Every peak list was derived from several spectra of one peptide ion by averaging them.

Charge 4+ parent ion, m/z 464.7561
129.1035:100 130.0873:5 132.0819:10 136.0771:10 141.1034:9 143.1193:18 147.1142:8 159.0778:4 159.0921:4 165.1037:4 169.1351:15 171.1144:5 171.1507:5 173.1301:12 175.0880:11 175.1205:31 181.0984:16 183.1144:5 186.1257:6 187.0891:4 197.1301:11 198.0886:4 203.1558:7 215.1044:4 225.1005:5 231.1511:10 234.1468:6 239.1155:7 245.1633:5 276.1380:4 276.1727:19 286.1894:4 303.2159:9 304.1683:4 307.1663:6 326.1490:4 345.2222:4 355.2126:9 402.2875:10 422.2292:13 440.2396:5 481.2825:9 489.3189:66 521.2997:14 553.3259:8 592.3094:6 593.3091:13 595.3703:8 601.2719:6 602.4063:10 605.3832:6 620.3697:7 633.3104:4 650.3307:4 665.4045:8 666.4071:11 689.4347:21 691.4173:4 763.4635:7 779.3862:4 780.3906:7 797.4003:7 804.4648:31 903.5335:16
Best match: VFQTHS[+57.0215]PVVDSISVKR
Probability: 99%
Also possible: none in contention
Mods: carbamidomethylation on S6
Chemical formula: C82H134N24O25
Monoisotopic mass: 1854.9952 Da
Annotation:
129.1035 100 unassigned
130.0873 5 unassigned
132.0819 10 unassigned
136.0771 10 unassigned
141.1034 9 unassigned
143.1193 18 unassigned
147.1142 8 unassigned
159.0778 4 unassigned
159.0921 4 unassigned
165.1037 4 unassigned
169.1351 15 unassigned
171.1144 5 unassigned
171.1507 5 unassigned
173.1301 12 unassigned
175.0880 11 unassigned
175.1205 31 y1
181.0984 16 unassigned
183.1144 5 unassigned
186.1257 6 unassigned
187.0891 4 unassigned
197.1301 11 unassigned
198.0886 4 unassigned
203.1558 7 unassigned
215.1044 4 unassigned
225.1005 5 unassigned
231.1511 10 unassigned
234.1468 6 unassigned
239.1155 7 unassigned
245.1633 5 y4^2
276.1380 4 unassigned
276.1727 19 unassigned
286.1894 4 y2-NH3
303.2159 9 y2
304.1683 4 unassigned
307.1663 6 unassigned
326.1490 4 unassigned
345.2222 4 y6^2
355.2126 9 unassigned
402.2875 10 y3
422.2292 13 unassigned
440.2396 5 unassigned
481.2825 9 unassigned
489.3189 66 y4
521.2997 14 unassigned
553.3259 8 unassigned
592.3094 6 unassigned
593.3091 13 unassigned
595.3703 8 unassigned
601.2719 6 unassigned
602.4063 10 y5
605.3832 6 unassigned
620.3697 7 unassigned
633.3104 4 unassigned
650.3307 4 unassigned
665.4045 8 unassigned
666.4071 11 unassigned
689.4347 21 y6
691.4173 4 unassigned
763.4635 7 unassigned
779.3862 4 unassigned
780.3906 7 unassigned
797.4003 7 unassigned
804.4648 31 y7
903.5335 16 y8

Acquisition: Sample origin: Escherichia coli. The fragments were produced by HCD.